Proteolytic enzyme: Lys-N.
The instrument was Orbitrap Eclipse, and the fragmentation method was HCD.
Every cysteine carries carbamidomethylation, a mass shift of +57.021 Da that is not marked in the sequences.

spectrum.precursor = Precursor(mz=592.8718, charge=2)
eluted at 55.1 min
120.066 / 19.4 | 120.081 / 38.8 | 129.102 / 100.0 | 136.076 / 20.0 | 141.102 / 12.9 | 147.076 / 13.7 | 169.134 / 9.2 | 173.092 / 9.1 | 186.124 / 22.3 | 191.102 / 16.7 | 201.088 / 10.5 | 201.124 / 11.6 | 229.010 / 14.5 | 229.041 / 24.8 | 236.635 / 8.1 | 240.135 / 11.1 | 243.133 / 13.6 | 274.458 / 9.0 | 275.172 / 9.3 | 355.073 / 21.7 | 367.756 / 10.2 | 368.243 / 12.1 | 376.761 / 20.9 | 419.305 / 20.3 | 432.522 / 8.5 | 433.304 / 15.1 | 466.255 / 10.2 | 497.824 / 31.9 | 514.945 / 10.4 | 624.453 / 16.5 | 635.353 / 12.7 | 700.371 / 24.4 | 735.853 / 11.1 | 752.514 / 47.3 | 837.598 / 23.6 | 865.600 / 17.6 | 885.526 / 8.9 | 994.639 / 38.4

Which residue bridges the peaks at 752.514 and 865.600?
With a residue mass of 113.084, leucine or isoleucine (L/I) matches the gap of 113.086.

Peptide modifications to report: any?
No, none.

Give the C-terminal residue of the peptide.
Threonine, T.

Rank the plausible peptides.
1) KRLLLQLEAT: 99%

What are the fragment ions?
752.514: b(6), 994.639: b(8), 497.824: b(8)²⁺, 837.598: a(7), 376.761: b(6)²⁺, 120.066: y(1), 865.600: b(7), 191.102: y(2), 624.453: b(5), 433.304: b(7)²⁺, 368.243: b(6)-NH3²⁺, 367.756: b(6)-H2O²⁺, 173.092: y(2)-H2O

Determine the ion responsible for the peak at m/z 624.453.
m/z 624.453: b(5), the first 5 residues (KRLLL), charge 1+.

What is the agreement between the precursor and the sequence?
The calculated value is m/z 592.8717, and the resulting error is +0.2 ppm.

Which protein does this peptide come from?
Dynactin subunit 2 (DCTN2, Q13561), residues 175 to 184.

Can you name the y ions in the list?
y1 and y2.